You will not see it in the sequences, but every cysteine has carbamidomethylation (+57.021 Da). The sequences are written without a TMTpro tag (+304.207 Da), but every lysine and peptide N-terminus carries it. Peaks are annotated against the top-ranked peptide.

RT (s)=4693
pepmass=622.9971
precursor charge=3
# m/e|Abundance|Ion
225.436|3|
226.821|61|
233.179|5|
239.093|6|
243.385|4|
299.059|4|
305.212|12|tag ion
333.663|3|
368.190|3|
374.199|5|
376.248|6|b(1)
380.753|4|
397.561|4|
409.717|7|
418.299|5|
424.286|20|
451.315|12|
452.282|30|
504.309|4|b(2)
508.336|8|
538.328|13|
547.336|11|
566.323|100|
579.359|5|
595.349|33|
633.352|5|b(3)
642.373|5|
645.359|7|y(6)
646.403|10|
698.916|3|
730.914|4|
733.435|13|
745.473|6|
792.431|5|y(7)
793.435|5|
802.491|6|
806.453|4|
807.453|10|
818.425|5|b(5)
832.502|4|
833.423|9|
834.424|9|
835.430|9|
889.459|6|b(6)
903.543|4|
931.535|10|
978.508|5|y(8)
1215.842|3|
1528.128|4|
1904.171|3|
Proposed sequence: AQENAAWFTALANR
Reliability: 0.90
Calculated mass: 1865.9709 Da; Backbone bonds with an ion: 7 of 13; Residues the ladder does not order: N4-A5, T9-R14

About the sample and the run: Protease used: trypsin. The mass spectrometer used for acquisition was Orbitrap Fusion Lumos.